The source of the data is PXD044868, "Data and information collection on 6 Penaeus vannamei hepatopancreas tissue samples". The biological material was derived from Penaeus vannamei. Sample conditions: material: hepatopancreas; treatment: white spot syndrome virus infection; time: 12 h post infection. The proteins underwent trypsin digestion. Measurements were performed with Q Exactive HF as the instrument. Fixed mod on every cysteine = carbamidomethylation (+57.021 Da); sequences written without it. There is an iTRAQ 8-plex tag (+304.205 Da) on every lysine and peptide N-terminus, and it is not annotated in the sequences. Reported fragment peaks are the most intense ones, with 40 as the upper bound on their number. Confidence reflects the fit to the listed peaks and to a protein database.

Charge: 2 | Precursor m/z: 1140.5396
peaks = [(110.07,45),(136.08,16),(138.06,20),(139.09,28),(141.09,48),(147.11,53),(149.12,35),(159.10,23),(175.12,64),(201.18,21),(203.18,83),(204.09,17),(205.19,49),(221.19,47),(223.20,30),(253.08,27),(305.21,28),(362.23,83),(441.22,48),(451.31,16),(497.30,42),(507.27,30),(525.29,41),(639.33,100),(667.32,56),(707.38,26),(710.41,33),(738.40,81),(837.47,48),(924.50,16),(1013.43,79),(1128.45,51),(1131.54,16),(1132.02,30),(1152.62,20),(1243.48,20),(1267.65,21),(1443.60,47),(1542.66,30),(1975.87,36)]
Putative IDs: {"GYNVVSLDDCWPEHER": "near certain"}
Modifications: only the fixed ones
Molecular formula: C92[13C]7H146N27[15N]O32S
Theoretical neutral mass: 2279.0584 Da
Precursor mass error: +2.7 ppm
Bond coverage: 12 of 15
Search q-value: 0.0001
Protein match: Alpha-galactosidase (C7M84_008819, A0A3R7M4M2)
Precursor neutral mass: 2279.065 Da
Residues whose order the peaks leave open: C10-W11, P12-E13, H14-E15
Assignments: {"175.12": "y1 +R", "441.22": "y3 +HE", "667.32": "y5 +PE", "1013.43": "y7 +CW", "1128.45": "y8 +D", "1243.48": "y9 +D", "1443.60": "y11 +SL", "1542.66": "y12 +V", "362.23": "b1 +G", "525.29": "b2 +Y", "639.33": "b3 +N", "738.40": "b4 +V", "837.47": "b5 +V", "924.50": "b6 +S", "1152.62": "b8 +LD", "1267.65": "b9 +D", "497.30": "a2", "710.41": "a4", "1131.54": "precursor-H2O++", "1132.02": "precursor-NH3++", "110.07": "imm H", "136.08": "imm Y"}